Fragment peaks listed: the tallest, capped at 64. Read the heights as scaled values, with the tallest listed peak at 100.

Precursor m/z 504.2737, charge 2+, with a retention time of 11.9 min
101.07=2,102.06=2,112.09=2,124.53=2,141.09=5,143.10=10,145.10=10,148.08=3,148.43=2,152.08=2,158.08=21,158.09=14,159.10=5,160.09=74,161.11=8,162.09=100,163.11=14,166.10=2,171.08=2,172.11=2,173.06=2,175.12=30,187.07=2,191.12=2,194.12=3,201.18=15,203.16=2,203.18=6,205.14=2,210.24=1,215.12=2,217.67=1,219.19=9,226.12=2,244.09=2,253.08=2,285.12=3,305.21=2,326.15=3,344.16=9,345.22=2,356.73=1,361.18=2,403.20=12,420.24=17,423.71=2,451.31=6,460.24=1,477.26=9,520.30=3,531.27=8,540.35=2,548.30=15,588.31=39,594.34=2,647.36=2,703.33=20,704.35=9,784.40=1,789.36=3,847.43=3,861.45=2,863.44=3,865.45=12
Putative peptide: [iTRAQ8plex]-DGAVGER - probable
Modified residues: an iTRAQ 8-plex tag on the N-terminus | Theoretical neutral mass: 1006.5350 Da | Intensity explained: 26% | Bonds covered: 5 of 6 | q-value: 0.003 | Source protein: Collagen alpha-2(V) chain (COL5A2, P05997) | Neutral mass: 1006.533 Da
Fragment assignments:
* 102.06 = Imm-E
* 112.09 = Imm-R-17
* 158.09 = y1-17
* 175.12 = y1
* 305.21 = cleaved tag
* 344.16 = y3-17
* 361.18 = y3
* 420.24 = b1
* 477.26 = b2
* 520.30 = a3
* 548.30 = b3
* 588.31 = y6
* 647.36 = b4

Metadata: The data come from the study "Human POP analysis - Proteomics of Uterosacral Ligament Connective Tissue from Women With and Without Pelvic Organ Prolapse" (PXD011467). The sample was obtained from Homo sapiens. The peptides result from digestion with trypsin. The mass spectrometer was Q Exactive.